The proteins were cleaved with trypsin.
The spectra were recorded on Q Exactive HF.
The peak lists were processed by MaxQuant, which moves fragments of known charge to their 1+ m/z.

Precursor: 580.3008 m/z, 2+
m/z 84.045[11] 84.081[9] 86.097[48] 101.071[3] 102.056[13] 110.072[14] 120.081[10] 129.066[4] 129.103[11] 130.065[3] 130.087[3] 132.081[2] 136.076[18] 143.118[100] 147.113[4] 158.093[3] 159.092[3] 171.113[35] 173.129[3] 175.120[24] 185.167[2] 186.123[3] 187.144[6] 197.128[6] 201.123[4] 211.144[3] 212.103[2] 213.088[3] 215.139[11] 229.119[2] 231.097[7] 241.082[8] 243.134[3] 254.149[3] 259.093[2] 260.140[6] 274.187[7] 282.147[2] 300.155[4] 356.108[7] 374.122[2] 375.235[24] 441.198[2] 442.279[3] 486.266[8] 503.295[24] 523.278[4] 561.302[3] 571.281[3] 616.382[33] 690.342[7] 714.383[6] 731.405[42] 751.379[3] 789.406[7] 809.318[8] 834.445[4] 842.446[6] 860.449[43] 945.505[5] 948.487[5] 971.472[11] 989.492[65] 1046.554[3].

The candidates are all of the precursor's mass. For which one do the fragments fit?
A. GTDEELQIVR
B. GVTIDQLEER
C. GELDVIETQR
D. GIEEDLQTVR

The answer is D.

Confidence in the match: 0.99
Assigned peaks: 84.045 is immonium E-H2O | 86.097 is immonium L/I | 101.071 is immonium Q | 102.056 is immonium E | 143.118 is a2+ | 158.093 is y1-NH3+ | 171.113 is b2+ | 173.129 is int TV-CO | 175.120 is y1+ | 201.123 is int TV | 215.139 is int IE-CO | 229.119 is int DL | 231.097 is int EE-CO | 241.082 is int EE-H2O | 243.134 is int IE | 259.093 is int EE | 274.187 is y2+ | 282.147 is b3-H2O+ | 300.155 is b3+ | 356.108 is int EED-H2O | 374.122 is int EED | 375.235 is y3+ | 486.266 is y4-NH3+ | 503.295 is y4+ | 616.382 is y5+ | 714.383 is y6-NH3+ | 731.405 is y6+ | 842.446 is y7-H2O+ | 860.449 is y7+ | 971.472 is y8-H2O+ | 989.492 is y8+